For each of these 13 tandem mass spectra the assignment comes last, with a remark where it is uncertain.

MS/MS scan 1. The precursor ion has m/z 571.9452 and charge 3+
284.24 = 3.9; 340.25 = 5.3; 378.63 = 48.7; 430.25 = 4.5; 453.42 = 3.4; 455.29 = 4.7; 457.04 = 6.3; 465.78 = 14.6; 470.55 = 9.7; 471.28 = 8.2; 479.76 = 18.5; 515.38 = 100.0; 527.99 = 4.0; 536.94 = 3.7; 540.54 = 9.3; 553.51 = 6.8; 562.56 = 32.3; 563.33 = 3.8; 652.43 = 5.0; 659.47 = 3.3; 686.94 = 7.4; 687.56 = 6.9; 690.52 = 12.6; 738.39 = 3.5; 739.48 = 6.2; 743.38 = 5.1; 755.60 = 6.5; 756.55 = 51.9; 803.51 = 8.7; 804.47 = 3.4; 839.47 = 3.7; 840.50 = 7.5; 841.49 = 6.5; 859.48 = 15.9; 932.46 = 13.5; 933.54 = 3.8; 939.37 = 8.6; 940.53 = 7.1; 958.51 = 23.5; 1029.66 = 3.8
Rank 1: NSVHYEEVPEVEFK[Label:13C(6)15N(2)]
Conf.: 60%
Peak annotations: 378.63 is y(6)²⁺, 430.25 is b(7)²⁺, 479.76 is b(8)²⁺, 659.47 is y(5), 738.39 is y(6)-H2O, 739.48 is y(6)-NH3, 756.55 is y(6), 859.48 is b(7), 958.51 is b(8)

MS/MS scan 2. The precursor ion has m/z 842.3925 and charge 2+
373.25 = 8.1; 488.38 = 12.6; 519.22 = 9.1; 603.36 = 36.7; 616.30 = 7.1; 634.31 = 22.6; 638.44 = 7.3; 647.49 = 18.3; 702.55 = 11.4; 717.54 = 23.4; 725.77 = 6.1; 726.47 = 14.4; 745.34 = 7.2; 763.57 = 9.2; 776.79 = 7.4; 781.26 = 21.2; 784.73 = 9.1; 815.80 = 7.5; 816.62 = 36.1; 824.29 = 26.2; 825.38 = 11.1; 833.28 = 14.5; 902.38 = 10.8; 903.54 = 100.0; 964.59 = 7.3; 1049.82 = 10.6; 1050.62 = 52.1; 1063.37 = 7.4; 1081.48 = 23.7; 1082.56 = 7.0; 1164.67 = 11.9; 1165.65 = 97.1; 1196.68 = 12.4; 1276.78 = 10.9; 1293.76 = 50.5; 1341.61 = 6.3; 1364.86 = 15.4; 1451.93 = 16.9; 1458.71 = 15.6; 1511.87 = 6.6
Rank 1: MTSAQDFSNVDYVAK[Label:13C(6)15N(2)]
Conf.: 99%
Bond coverage: 12 of 14
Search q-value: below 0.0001
Order not fixed by the main ion series: Y12-V13, A14-K15
Peak annotations: 373.25 is b(4)-H2O, 488.38 is y(4), 519.22 is b(5), 603.36 is y(5), 616.30 is b(6)-H2O, 634.31 is b(6), 638.44 is y(11)-H2O²⁺, 647.49 is y(11)²⁺, 702.55 is y(6), 717.54 is y(13)-H2O²⁺, 726.47 is y(13)²⁺, 763.57 is b(7)-H2O, 776.79 is y(14)²⁺, 781.26 is b(7), 816.62 is y(7), 833.28 is p-H2O²⁺, 903.54 is y(8), 964.59 is b(9)-H2O, 1050.62 is y(9), 1063.37 is b(10)-H2O, 1081.48 is b(10), 1082.56 is b(10) iso1, 1165.65 is y(10), 1196.68 is b(11), 1276.78 is y(11)-NH3, 1293.76 is y(11), 1341.61 is b(12)-H2O, 1364.86 is y(12), 1451.93 is y(13), 1458.71 is b(13), 1511.87 is b(14)-H2O

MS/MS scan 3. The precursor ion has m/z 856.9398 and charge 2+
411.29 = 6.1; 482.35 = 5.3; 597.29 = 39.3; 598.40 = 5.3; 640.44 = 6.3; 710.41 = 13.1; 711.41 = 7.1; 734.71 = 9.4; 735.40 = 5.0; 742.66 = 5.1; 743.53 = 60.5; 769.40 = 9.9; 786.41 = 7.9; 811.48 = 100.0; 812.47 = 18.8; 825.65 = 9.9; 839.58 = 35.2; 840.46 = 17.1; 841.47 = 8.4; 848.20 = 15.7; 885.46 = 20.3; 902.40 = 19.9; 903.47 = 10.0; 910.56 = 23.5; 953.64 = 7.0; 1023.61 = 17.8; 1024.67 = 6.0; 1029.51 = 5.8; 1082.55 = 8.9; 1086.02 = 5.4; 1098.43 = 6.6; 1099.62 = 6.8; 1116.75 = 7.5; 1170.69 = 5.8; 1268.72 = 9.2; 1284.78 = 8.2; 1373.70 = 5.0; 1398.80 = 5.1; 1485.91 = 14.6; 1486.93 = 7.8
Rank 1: NISNNM[Oxidation]LVTIDAAQGK[Label:13C(6)15N(2)]
Conf.: 99%
Bond coverage: 11 of 15
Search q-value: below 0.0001
Order not fixed by the main ion series: N1-I2, Q14-K16
Peak annotations: 482.35 is y(5), 597.29 is y(6), 598.40 is y(6) iso1, 710.41 is y(7), 711.41 is y(7) iso1, 743.53 is y(14)²⁺, 786.41 is b(7)-NH3, 811.48 is y(8), 812.47 is y(8) iso1, 848.20 is p-H2O²⁺, 885.46 is b(8)-NH3, 902.40 is b(8), 903.47 is b(8) iso1, 910.56 is y(9), 1023.61 is y(10), 1024.67 is y(10) iso1, 1098.43 is b(10)-H2O, 1099.62 is b(10)-NH3, 1116.75 is b(10), 1170.69 is y(11), 1284.78 is y(12), 1373.70 is b(13), 1398.80 is y(13), 1485.91 is y(14), 1486.93 is y(14) iso1

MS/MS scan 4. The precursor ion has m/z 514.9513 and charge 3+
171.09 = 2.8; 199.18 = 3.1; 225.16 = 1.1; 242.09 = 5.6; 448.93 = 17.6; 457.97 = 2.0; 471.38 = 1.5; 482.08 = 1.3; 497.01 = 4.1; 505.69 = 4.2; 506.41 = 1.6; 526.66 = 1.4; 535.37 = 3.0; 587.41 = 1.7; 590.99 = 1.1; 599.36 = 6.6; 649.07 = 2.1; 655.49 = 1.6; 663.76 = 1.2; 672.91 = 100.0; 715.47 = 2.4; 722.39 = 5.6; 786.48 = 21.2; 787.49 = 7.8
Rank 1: VVFQQYAGTEVK[Label:13C(6)15N(2)]R[Label:13C(6)15N(4)]
Conf.: 90%
Bond coverage: 4 of 12
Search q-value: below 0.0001
Order not fixed by the main ion series: Q5-R13
Peak annotations: 171.09 is a(2), 199.18 is b(2), 448.93 is y(11)³⁺, 535.37 is y(9)²⁺, 599.36 is y(10)²⁺, 672.91 is y(11)²⁺, 722.39 is y(12)²⁺

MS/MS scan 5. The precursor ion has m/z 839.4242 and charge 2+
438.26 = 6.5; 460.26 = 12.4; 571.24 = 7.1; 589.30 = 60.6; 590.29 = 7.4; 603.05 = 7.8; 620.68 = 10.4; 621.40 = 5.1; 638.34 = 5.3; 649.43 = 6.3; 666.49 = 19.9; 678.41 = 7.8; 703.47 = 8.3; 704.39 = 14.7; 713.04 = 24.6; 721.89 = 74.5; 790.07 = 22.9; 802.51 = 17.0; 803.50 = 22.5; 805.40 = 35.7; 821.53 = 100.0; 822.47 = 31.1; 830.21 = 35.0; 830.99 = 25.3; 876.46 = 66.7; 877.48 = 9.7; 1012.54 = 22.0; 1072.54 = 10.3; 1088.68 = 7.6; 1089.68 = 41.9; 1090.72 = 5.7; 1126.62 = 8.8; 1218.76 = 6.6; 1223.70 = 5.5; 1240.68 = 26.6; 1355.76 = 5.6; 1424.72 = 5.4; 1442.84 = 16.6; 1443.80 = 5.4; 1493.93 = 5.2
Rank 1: VK[Label:13C(6)15N(2)]SDNNK[Label:13C(6)15N(2)]ATDEFQR[Label:13C(6)15N(4)]
Conf.: 99%
Bond coverage: 12 of 13
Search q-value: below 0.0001
Order not fixed by the main ion series: F12-Q13
Peak annotations: 438.26 is b(4), 460.26 is y(3), 571.24 is y(4)-H2O, 589.30 is y(4), 590.29 is y(4) iso1, 620.68 is y(10)²⁺, 638.34 is a(6), 649.43 is b(6)-NH3, 666.49 is b(6), 678.41 is y(11)²⁺, 704.39 is y(5), 713.04 is y(12)-H2O²⁺, 721.89 is y(12)²⁺, 790.07 is y(13)²⁺, 802.51 is b(7), 805.40 is y(6), 830.21 is p-H2O²⁺, 876.46 is y(7), 877.48 is y(7) iso1, 1012.54 is y(8), 1072.54 is b(10)-NH3, 1089.68 is b(10), 1090.72 is b(10) iso1, 1126.62 is y(9), 1218.76 is b(11), 1223.70 is y(10)-NH3, 1240.68 is y(10), 1355.76 is y(11), 1424.72 is y(12)-H2O, 1442.84 is y(12), 1443.80 is y(12) iso1, 1493.93 is b(13)

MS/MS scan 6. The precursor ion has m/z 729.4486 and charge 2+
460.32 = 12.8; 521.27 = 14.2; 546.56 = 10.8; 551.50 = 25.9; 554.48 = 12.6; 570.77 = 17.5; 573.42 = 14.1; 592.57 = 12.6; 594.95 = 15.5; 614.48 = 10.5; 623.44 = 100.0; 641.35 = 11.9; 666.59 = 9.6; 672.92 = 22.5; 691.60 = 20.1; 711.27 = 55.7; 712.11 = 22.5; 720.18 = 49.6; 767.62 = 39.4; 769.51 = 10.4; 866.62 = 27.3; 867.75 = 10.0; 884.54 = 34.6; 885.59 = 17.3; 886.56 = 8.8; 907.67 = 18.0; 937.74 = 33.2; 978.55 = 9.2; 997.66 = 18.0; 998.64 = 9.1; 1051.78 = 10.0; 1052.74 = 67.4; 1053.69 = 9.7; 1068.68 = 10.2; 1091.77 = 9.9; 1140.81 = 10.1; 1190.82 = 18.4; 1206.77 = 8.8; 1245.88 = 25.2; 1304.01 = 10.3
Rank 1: LVGK[Label:13C(6)15N(2)]DAVTDIAVLK[Label:13C(6)15N(2)]
Conf.: 99%
Bond coverage: 11 of 13
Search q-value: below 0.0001
Order not fixed by the main ion series: L1-V2, I10-A11
Peak annotations: 546.56 is b(11)²⁺, 551.50 is y(5), 592.57 is b(6), 594.95 is y(11)²⁺, 623.44 is y(12)²⁺, 666.59 is y(6), 691.60 is b(7), 720.18 is p-H2O²⁺, 767.62 is y(7), 866.62 is y(8), 867.75 is y(8) iso1, 907.67 is b(9), 937.74 is y(9), 1052.74 is y(10), 1053.69 is y(10) iso1, 1091.77 is b(11), 1190.82 is b(12), 1245.88 is y(12), 1304.01 is b(13)

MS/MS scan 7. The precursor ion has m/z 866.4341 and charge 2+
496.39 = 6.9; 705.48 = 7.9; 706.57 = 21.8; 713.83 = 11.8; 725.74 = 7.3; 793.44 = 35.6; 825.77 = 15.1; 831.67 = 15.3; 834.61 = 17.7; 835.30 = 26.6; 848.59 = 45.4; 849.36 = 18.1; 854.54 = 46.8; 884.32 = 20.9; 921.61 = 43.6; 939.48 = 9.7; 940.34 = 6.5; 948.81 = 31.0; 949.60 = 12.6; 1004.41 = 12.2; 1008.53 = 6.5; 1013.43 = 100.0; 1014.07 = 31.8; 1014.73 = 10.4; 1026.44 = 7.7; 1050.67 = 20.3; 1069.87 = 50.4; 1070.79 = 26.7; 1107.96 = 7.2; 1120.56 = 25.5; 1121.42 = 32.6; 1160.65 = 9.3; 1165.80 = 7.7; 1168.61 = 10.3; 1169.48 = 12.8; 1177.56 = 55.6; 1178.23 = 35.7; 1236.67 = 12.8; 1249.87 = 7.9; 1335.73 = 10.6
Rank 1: MFGFQAEGASPIVQNK[Label:13C(6)15N(2)]
Conf.: 99%
Bond coverage: 7 of 15
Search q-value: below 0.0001
Order not fixed by the main ion series: M1-F4, Q5-A6, G8-A9, P11-I12, Q14-K16
Peak annotations: 496.39 is y(4), 706.57 is y(6), 793.44 is b(7)-H2O or y(7), 921.61 is y(9), 939.48 is b(9), 940.34 is b(9) iso1, 1008.53 is b(10)-H2O, 1026.44 is b(10), 1050.67 is y(10), 1236.67 is b(12), 1249.87 is y(12), 1335.73 is b(13)

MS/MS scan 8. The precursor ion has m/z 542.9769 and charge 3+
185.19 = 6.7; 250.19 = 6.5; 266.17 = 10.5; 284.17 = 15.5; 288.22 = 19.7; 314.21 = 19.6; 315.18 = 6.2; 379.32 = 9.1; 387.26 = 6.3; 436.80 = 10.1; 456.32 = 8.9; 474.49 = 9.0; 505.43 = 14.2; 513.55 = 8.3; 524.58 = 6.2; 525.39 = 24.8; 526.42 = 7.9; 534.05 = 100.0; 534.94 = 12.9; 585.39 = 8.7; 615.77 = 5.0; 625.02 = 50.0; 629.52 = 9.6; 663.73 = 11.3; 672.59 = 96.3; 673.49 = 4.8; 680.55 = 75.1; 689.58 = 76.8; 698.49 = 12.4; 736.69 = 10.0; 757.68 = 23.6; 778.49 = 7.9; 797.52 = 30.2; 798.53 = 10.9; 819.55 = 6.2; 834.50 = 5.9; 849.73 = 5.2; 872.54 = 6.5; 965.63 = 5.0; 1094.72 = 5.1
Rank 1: IK[Label:13C(6)15N(2)]EPFIINEK[Label:13C(6)15N(2)]DEK[Label:13C(6)15N(2)]
Conf.: 99%
Bond coverage: 5 of 12
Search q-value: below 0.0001
Order not fixed by the main ion series: P4-I7, N8-D11, E12-K13
Peak annotations: 250.19 is b(2), 266.17 is y(2)-H2O, 284.17 is y(2), 379.32 is b(3), 505.43 is y(12)³⁺, 625.02 is y(10)²⁺, 672.59 is b(11)²⁺, 680.55 is y(11)-H2O²⁺, 689.58 is y(11)²⁺, 736.69 is b(6) or b(12)²⁺, 757.68 is y(12)²⁺, 778.49 is y(6), 849.73 is b(7)

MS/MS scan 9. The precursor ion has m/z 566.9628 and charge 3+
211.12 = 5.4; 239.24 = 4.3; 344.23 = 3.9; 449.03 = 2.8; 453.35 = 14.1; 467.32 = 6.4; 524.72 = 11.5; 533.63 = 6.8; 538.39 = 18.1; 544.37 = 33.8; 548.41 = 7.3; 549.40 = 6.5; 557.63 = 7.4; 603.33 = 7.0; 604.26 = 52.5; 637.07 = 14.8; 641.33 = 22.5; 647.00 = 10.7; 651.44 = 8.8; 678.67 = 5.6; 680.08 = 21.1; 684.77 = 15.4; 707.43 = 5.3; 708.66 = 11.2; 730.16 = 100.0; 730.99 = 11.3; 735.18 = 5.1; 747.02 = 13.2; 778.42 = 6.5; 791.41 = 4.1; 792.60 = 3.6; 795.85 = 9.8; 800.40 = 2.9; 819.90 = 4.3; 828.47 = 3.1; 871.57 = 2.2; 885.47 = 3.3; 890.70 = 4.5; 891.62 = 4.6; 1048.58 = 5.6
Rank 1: YIHDIWGYIAPNTK[Label:13C(6)15N(2)]
Conf.: 80%
Peak annotations: 239.24 is y(2)-NH3, 467.32 is y(4), 524.72 is b(8)²⁺, 538.39 is y(5), 651.44 is y(6), 828.47 is b(6), 871.57 is y(8), 885.47 is b(7), 1048.58 is b(8)

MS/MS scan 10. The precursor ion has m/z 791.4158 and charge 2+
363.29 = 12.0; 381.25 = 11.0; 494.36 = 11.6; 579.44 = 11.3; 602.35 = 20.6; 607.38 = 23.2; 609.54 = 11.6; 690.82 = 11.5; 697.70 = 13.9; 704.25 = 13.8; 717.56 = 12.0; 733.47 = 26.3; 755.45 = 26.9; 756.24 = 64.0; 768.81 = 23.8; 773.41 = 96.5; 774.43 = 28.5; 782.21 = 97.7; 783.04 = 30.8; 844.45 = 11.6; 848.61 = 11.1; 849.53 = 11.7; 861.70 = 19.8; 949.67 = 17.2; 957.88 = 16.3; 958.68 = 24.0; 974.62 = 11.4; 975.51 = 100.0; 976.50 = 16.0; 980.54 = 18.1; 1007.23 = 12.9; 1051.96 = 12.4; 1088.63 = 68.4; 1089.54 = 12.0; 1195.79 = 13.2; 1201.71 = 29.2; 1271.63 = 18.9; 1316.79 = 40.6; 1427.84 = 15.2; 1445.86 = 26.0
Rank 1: K[Label:13C(6)15N(2)]EDIINQMYQGVK[Label:13C(6)15N(2)]
Conf.: 99%
Bond coverage: 9 of 12
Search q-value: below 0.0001
Order not fixed by the main ion series: N6-Q7, Y9-Q10, G11-V12
Peak annotations: 363.29 is b(3)-H2O, 381.25 is b(3), 494.36 is b(4), 579.44 is a(5), 602.35 is y(5), 607.38 is b(5), 733.47 is y(6), 782.21 is p-H2O²⁺, 844.45 is y(7)-NH3, 849.53 is b(7), 975.51 is y(8), 976.50 is y(8) iso1, 980.54 is b(8), 1088.63 is y(9), 1089.54 is y(9) iso1, 1201.71 is y(10), 1271.63 is b(10), 1316.79 is y(11), 1427.84 is b(12), 1445.86 is y(12)

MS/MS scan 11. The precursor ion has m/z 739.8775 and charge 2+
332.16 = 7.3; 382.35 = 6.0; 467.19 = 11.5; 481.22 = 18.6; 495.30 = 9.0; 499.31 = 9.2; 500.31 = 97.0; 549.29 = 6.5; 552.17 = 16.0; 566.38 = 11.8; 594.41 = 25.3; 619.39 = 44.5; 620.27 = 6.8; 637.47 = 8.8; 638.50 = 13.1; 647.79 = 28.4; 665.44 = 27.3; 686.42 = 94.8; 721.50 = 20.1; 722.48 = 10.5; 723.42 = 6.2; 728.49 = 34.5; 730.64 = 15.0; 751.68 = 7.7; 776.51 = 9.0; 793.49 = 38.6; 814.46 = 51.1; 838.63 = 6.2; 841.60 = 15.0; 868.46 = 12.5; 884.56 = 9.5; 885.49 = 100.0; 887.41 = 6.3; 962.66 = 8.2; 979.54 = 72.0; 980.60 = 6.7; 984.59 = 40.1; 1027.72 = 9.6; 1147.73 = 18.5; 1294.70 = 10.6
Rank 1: IAFYVAQWPMSR[Label:13C(6)15N(4)]
Conf.: 99%
Bond coverage: 7 of 11
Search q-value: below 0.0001
Order not fixed by the main ion series: I1-A2, P9-R12
Peak annotations: 332.16 is b(3), 495.30 is b(4), 500.31 is y(4), 566.38 is a(5), 594.41 is b(5), 637.47 is a(6), 647.79 is y(10)²⁺, 665.44 is b(6), 686.42 is y(5), 776.51 is b(7)-NH3, 793.49 is b(7), 814.46 is y(6), 868.46 is y(7)-NH3, 885.49 is y(7), 979.54 is b(8), 980.60 is b(8) iso1, 984.59 is y(8), 1147.73 is y(9), 1294.70 is y(10) or b(11)

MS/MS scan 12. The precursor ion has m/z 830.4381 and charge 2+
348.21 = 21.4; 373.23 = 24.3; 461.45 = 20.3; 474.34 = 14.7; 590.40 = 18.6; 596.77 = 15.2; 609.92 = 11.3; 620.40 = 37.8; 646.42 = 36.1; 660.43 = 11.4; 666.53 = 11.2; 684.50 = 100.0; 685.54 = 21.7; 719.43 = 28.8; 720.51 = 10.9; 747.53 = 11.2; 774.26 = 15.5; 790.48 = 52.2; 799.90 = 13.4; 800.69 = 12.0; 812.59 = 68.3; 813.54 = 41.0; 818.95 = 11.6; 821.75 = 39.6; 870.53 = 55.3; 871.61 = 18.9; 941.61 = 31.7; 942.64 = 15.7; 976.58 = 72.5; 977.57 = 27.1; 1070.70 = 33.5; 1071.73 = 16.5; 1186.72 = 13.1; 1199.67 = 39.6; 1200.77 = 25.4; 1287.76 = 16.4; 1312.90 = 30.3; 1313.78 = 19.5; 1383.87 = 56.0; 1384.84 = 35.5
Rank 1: [Delta:H(2)C(2)]-IHAIEEAGEPLTPTR
Conf.: 85%
Bond coverage: 10 of 14
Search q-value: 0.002
Order not fixed by the main ion series: I1-H2, P10-L11, P13-R15
Peak annotations: 348.21 is b(3), 373.23 is y(3), 461.45 is b(4), 474.34 is y(4), 590.40 is b(5), 666.53 is y(6)-H2O, 684.50 is y(6), 685.54 is y(6) iso1, 719.43 is b(6), 720.51 is b(6) iso1, 790.48 is b(7), 813.54 is y(7), 821.75 is p-H2O²⁺, 870.53 is y(8), 871.61 is y(8) iso1, 941.61 is y(9), 942.64 is y(9) iso1, 976.58 is b(9), 977.57 is b(9) iso1, 1070.70 is y(10), 1071.73 is y(10) iso1, 1186.72 is b(11), 1199.67 is y(11), 1200.77 is y(11) iso1, 1287.76 is b(12), 1312.90 is y(12), 1313.78 is y(12) iso1, 1383.87 is y(13)

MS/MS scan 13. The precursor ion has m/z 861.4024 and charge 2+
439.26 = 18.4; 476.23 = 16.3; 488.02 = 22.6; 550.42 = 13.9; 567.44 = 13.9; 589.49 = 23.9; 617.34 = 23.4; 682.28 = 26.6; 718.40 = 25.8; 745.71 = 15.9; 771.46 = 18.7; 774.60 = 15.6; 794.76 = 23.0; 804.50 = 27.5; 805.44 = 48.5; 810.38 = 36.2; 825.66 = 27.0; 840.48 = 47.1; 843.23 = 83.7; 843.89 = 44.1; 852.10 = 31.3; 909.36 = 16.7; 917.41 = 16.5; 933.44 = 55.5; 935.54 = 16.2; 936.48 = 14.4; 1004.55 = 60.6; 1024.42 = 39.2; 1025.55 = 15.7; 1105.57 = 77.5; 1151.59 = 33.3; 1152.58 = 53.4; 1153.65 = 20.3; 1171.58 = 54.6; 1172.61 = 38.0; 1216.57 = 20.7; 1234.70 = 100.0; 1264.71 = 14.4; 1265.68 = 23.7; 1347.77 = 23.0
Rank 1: AN[Deamidated]GMIETAQSEINSQK
Conf.: 95%
Bond coverage: 8 of 15
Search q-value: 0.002
Order not fixed by the main ion series: A1-M4, S10-E11, N13-K16
Peak annotations: 476.23 is y(4), 589.49 is y(5), 617.34 is b(6), 718.40 is b(7) or y(6), 771.46 is b(8)-H2O, 805.44 is y(7), 852.10 is p-H2O²⁺, 917.41 is b(9), 933.44 is y(8), 1004.55 is y(9), 1105.57 is y(10), 1216.57 is y(11)-H2O, 1234.70 is y(11), 1347.77 is y(12)

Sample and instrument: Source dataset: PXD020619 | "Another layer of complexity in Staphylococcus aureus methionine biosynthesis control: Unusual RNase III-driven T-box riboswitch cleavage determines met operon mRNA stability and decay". The sample under study is from Staphylococcus aureus subsp. aureus str. Newman. Digestion: trypsin. Expect fragment mass errors of up to 0.5 m/z.